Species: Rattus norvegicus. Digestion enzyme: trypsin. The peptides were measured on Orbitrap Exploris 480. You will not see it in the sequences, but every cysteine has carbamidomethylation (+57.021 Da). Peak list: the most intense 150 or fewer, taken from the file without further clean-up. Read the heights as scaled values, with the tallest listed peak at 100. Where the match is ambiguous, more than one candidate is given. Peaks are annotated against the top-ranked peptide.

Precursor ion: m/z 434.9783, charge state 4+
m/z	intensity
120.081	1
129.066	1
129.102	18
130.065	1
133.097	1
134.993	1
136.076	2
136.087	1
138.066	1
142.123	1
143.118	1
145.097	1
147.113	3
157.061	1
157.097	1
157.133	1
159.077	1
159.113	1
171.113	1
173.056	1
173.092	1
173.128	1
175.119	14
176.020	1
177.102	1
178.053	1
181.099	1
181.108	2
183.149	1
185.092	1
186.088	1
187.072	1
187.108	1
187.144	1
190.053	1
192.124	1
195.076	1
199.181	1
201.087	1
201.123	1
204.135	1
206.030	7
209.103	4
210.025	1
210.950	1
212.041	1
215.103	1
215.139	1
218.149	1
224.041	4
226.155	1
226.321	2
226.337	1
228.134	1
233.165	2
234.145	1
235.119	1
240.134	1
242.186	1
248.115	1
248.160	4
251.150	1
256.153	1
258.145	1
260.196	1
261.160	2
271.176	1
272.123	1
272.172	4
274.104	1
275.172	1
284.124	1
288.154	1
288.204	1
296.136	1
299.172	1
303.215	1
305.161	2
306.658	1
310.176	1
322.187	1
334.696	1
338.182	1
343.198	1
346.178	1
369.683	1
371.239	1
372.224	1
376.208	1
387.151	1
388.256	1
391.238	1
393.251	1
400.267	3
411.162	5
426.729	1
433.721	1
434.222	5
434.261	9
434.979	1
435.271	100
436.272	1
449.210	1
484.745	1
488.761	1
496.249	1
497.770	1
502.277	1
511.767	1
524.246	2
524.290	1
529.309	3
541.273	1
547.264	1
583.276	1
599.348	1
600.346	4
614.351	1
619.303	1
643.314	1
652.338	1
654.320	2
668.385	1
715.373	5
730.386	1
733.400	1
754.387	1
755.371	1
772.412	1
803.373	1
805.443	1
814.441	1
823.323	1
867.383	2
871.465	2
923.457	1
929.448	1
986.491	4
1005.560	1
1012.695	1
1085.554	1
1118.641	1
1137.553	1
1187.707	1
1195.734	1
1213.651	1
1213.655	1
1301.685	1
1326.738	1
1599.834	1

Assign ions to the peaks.
175.12,y1 +R
272.17,y2 +P
400.27,y3 +K
529.31,y4 +E
600.35,y5 +A
715.37,y6 +D
814.44,y7 +V
871.47,y8 +G
986.49,y9 +N(+0.98)
1085.55,y10 +V
1213.66,y11 +K
1326.74,y12 +L
1599.83,y15 +ASD
209.10,b2 +HA
296.14,b3 +S
411.16,b4 +D
524.25,b5 +L
652.34,b6 +K
376.21,b7^2 +V
923.46,b9 +N(+0.98)G
511.77,b10^2 +V
1137.55,b11 +D
192.12,y3-17^2
256.15,y4-18^2
484.75,y9-18^2
733.40,b7-18
181.11,a2
496.25,a5
434.98,precursor^4
129.10,int. GV-28
157.10,int. GV
159.08,int. AS
173.06,int. N(+0.98)G
173.09,int. AE-28
187.07,int. DA
187.11,int. VN(+0.98)-28
201.09,int. AE
215.10,int. VN(+0.98)
226.16,int. KP
240.13,int. EK-18
242.19,int. LK
258.15,int. EK
272.12,int. VN(+0.98)G
274.10,int. ASD
343.20,int. KVN(+0.98)
387.15,int. N(+0.98)GVD

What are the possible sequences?
HASDLKVN(+0.98)GVDAEKPR, 99%

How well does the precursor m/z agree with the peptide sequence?
The error is -0.7 ppm relative to the theoretical m/z of 434.9786.

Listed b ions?
b2, b3, b4, b5, b6, b7, b9, b10 and b11.